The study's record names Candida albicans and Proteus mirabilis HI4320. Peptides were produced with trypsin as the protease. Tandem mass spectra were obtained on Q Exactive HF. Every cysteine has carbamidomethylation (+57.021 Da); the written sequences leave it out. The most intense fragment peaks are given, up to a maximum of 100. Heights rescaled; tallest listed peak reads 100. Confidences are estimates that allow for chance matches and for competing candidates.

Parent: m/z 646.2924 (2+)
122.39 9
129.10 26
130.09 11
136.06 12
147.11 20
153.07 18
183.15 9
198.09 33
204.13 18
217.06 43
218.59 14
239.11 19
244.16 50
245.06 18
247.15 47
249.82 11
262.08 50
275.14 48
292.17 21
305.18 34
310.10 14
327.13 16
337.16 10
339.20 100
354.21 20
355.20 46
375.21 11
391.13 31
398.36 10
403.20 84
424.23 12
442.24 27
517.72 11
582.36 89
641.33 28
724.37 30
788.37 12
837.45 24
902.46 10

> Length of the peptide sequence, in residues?
The peptide is 11 residues long.

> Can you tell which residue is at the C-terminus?
That is lysine (K).

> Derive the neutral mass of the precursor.
Result 1290.570 Da; calc: (m/z − 1.00728) × 2.

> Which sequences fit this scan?
M[Oxidation]NELM[Oxidation]AQHTGK
Est. probability: 0.99

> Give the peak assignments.
* 129.10 = y1-H2O
* 130.09 = y1-NH3
* 147.11 = y1
* 198.09 = b2-CH4SO
* 204.13 = y2
* 245.06 = b2-NH3
* 262.08 = b2
* 305.18 = y3
* 327.13 = b3-CH4SO
* 391.13 = b3
* 424.23 = y4-H2O
* 442.24 = y4
* 641.33 = y6
* 724.37 = y7-CH4SO
* 788.37 = y7

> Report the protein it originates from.
ATP-dependent Clp protease proteolytic subunit (clpP, B4EU53, Proteus mirabilis), residues 163 to 173.

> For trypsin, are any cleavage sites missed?
No missed sites.